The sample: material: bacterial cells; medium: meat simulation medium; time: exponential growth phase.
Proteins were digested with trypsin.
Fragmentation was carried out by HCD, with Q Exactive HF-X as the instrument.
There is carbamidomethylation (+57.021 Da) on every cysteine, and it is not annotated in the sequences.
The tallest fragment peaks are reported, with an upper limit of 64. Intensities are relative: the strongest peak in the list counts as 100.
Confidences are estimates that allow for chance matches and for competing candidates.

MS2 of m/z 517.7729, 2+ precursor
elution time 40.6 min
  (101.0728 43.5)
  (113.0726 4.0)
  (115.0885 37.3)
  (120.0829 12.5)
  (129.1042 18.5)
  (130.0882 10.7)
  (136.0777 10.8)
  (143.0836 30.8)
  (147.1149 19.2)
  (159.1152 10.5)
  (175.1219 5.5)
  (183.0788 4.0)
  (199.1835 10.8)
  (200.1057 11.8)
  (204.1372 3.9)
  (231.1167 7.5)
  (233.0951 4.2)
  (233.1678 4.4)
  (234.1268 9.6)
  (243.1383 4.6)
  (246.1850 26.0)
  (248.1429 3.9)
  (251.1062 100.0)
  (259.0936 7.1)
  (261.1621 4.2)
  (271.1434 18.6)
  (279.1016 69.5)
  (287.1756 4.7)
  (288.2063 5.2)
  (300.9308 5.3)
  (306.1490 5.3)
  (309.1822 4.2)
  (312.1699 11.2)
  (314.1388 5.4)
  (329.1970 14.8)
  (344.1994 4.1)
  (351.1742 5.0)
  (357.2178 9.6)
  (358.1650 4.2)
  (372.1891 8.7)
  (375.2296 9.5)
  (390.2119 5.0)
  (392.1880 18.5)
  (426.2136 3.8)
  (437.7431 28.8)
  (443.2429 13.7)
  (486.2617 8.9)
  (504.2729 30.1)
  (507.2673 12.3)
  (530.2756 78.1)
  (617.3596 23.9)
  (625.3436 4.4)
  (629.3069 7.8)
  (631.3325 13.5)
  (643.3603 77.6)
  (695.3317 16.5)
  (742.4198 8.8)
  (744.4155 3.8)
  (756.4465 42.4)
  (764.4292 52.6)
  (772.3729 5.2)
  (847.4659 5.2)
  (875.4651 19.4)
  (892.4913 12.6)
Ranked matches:
1. DYLLSNPGR: 99%
Molecular formula: C45H71N13O15
Matched intensity: 41%
Bonds covered: 6 of 8
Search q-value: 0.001
Precursor neutral mass: 1033.531 Da
What each peak is:
  136.0777 immonium Y
  175.1219 y1
  251.1062 a2
  279.1016 b2
  312.1699 y3-NH3
  329.1970 y3
  392.1880 b3
  426.2136 y4-NH3
  443.2429 y4
  530.2756 y5
  643.3603 y6
  756.4465 y7
Apparently also in the isolation window: AAQFIEEVK, charge 2, m/z 517.79; its peaks: b2 143.0836, y1 147.1149, y2 246.1850, b3 271.1434, y3 375.2296, y4 504.2729, y5 617.3596, y6 764.4292, y7 892.4913